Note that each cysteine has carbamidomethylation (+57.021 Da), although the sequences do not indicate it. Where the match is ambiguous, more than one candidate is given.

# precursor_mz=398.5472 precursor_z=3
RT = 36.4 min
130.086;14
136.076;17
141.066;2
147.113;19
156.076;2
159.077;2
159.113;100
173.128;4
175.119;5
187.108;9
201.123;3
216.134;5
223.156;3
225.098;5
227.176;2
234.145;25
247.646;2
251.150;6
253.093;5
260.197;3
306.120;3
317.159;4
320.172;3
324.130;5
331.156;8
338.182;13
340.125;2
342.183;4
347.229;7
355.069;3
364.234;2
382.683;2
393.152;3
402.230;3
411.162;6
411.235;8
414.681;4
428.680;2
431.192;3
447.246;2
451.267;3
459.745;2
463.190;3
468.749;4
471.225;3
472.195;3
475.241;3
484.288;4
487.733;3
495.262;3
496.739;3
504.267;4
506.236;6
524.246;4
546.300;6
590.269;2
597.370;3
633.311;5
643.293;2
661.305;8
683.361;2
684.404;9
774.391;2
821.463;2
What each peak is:
147.11 → y(1) +K
234.15 → y(2) +S
347.23 → y(3) +L
484.29 → y(4) +H
597.37 → y(5) +L
684.40 → y(6) +S
821.46 → y(7) +H
411.24 → y(7)++
468.75 → y(8)++ +D
504.27 → y(9)++ +A
187.11 → b(2) +SV
130.09 → y(1)-NH3
216.13 → y(2)-H2O
402.23 → y(7)-H2O++
459.75 → y(8)-H2O++
495.26 → y(9)-H2O++
159.11 → a(2)
173.13 → internal SL-CO
201.12 → internal SL
223.16 → internal LH-CO
225.10 → internal HS
251.15 → internal LH
253.09 → internal DH
320.17 → internal HSL-H2O
324.13 → internal ADH
338.18 → internal HSL
340.13 → internal DHS
364.23 → internal LHL
411.16 → internal ADHS
451.27 → internal SLHL
475.24 → internal HSLH
Proposed peptide: SVADHSLHLSK
Conf.: almost certain
Molecular formula: C51H84N16O17
Share of listed intensity explained: 70%
Bonds covered: 9 of 10
Protein: Peroxiredoxin-4 (PRDX4, Q13162)
Residues: 68-78
Order taken from the database: S1-V2

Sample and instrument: The sample is from Homo sapiens. Recorded for this sample: clinical group: histologically normal; time: fetal; material: ovary; extract: SDS-PAGE gel protein fractionation; method: gel fractionation, LTQ Orbitrap Velos; fraction: 20. The peptide ions were fragmented by HCD.